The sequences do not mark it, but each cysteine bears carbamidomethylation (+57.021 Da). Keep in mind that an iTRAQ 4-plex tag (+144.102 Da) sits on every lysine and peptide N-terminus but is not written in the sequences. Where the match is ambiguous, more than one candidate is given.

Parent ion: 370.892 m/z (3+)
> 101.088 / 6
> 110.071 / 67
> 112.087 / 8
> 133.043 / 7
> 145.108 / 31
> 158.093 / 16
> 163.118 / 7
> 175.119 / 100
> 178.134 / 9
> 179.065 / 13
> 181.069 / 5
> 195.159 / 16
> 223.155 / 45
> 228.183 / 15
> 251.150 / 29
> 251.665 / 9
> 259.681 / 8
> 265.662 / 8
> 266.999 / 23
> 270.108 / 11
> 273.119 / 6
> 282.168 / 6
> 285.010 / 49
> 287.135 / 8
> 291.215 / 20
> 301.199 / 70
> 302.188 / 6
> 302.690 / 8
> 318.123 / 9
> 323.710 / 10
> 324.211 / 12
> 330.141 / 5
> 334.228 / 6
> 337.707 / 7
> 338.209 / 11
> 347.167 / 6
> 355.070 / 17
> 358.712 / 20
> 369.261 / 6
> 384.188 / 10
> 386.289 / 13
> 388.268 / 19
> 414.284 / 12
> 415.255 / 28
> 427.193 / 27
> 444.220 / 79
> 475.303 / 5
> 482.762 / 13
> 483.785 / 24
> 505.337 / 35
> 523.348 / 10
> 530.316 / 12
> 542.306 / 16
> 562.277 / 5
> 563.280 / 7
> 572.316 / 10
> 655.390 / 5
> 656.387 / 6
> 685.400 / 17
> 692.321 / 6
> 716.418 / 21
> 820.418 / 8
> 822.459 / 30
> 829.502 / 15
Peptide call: HLKPGDR
Estimated confidence: very strong
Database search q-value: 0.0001
From protein: Sorbitol dehydrogenase (Sord, Q64442)
Organism: Mus musculus
Measured neutral mass: 1109.654 Da
Fragment assignments: y1 175.119, y4 444.220, imm(H) 110.071, cleaved tag 145.108, y6++ 415.255, y4-NH3 427.193, y5 716.418, y5++ 358.712, KPGD internal 542.306, y1-NH3 158.093, y6 829.502, PGD internal 270.108, imm(R-NH3) 112.087, y2-NH3 273.119, y3 347.167, b3++ 334.228, b1 282.168, y3-NH3 330.141

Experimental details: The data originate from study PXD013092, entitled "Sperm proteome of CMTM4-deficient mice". The origin of the sample is Mus musculus. Sample details: material: sperm; itraq mix: Cmtm4 knockout and wild type. Peptides were generated by digestion with trypsin. Instrument = Q Exactive.